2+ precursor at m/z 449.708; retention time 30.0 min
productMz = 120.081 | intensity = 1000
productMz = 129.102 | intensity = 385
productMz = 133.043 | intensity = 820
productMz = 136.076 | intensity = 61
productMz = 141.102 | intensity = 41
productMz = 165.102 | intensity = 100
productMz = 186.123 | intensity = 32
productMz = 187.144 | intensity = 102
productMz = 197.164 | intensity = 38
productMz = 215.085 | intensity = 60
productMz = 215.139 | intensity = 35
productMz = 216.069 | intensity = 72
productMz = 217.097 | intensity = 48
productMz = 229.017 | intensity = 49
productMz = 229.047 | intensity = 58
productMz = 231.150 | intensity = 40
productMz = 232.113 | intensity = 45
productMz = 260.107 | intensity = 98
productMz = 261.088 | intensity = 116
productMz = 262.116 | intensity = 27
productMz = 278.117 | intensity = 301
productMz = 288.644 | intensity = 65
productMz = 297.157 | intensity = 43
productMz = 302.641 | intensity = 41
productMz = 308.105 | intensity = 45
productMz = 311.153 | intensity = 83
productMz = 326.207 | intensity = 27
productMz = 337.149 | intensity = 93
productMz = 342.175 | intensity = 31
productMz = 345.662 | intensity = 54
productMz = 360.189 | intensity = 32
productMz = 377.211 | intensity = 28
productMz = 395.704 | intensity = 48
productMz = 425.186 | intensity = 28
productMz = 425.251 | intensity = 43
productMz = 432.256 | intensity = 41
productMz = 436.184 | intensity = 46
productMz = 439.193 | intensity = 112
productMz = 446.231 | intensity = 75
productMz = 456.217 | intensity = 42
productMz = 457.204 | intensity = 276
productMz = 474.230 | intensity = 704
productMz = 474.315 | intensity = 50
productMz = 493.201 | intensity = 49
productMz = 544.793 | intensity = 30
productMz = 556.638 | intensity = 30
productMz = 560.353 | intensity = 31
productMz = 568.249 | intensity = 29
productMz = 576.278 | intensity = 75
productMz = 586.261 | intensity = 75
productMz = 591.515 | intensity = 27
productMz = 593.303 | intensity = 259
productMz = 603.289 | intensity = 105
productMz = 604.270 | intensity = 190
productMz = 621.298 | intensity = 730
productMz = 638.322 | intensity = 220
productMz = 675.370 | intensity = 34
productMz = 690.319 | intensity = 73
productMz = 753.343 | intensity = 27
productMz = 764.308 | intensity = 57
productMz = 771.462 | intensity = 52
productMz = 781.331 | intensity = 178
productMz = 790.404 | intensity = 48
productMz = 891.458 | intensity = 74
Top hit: KGSSNFC[+57.0215]V (99%)
Modifications: carbamidomethylation on C7
Chemical formula: C37H59N11O13S
Calculated mass: 897.4015 Da
Explained intensity: 65%
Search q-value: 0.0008
Protein match: S-adenosylhomocysteine hydrolase-like protein 1 (AHCYL1, O43865)
Residues: 100-107
Organism: Homo sapiens
Observed mass: 897.401 Da
What each peak is: 278.117 y(2) | 425.186 y(3) | 186.123 b(2) | 360.189 b(4) | 474.230 b(5) | 621.298 b(6) | 311.153 b(6)^2 | 781.331 b(7) | 260.107 y(2)-H2O | 342.175 b(4)-H2O | 456.217 b(5)-H2O | 457.204 b(5)-NH3 | 603.289 b(6)-H2O | 604.270 b(6)-NH3 | 302.641 b(6)-NH3^2 | 764.308 b(7)-NH3 | 593.303 a(6) | 262.116 int. NF | 308.105 int. FC[+57.0215] | 436.184 int. SSNF | 120.081 F immonium | 133.043 C(cam) immonium

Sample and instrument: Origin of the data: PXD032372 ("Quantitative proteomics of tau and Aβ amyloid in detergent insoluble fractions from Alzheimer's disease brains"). Taxon: Homo sapiens. Sample conditions: material: frontal cortex; clinical group: Alzheimer's disease. Proteolysis was carried out with Lys-N. MS2 spectra: HCD, acquired on Orbitrap Eclipse.